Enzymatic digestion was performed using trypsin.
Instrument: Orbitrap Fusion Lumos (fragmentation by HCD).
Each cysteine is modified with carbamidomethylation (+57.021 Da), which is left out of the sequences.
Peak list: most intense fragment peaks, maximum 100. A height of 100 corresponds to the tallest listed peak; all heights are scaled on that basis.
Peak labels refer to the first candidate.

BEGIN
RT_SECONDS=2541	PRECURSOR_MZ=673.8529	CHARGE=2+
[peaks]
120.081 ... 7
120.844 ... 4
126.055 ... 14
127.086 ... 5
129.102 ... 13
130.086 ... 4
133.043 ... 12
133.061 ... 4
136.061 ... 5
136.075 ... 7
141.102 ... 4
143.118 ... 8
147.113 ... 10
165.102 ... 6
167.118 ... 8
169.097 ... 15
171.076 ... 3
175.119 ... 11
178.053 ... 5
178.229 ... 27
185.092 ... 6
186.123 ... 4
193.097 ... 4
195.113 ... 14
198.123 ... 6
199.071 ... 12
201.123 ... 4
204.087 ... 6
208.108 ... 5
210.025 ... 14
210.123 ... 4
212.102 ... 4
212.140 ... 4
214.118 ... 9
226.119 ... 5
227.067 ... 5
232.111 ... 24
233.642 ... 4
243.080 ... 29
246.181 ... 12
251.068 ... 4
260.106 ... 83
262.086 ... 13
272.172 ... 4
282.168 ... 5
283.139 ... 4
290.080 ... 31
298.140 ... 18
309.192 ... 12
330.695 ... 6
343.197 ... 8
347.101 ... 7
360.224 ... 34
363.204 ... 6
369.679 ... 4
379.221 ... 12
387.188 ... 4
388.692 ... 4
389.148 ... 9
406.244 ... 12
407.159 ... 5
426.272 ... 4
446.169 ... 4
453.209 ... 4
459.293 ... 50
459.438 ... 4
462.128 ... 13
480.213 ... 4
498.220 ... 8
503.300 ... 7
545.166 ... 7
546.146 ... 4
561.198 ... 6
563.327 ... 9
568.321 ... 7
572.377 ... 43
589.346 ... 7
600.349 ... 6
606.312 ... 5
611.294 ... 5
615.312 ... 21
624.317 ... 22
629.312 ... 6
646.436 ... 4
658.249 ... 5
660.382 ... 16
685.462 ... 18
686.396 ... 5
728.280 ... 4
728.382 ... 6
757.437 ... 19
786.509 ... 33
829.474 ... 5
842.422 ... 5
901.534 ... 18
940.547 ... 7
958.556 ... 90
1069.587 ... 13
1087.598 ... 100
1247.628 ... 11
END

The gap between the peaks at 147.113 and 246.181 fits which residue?
The interval measures 99.068 and matches valine (V), residue mass 99.068.

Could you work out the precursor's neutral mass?
It is 1345.691 Da, since (m/z − 1.00728) × 2 gives that value.

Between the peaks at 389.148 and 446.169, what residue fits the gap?
The distance between the peaks is 57.021, which fits the residue mass of glycine (G), 57.021.

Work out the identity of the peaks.
147.113 y1, 246.181 y2, 360.224 y3, 459.293 y4, 572.377 y5, 685.462 y6, 786.509 y7, 901.534 y8, 958.556 y9, 1087.598 y10, 1247.628 y11, 624.317 y11++, 260.106 b2, 389.148 b3, 446.169 b4, 561.198 b5, 129.102 y1-H2O, 130.086 y1-NH3, 343.197 y3-NH3, 940.547 y9-H2O, 1069.587 y10-H2O, 615.312 y11-H2O++, 232.111 a2, 186.123 internal-VN-CO, 214.118 internal-VN, 262.086 internal-CE-CO, 290.080 internal-CE, 347.101 internal-CEG, 387.188 internal-GDTI, 426.272 internal-IVNV, 462.128 internal-CEGD, 133.043 immonium C(cam)

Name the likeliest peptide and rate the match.
  VCEGDTIIVNVK [very strong]

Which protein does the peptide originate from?
L-ascorbate oxidase (A0A8W8MY21, Magallana gigas), residues 214 to 225; the same sequence is also encoded elsewhere (other genes: 1).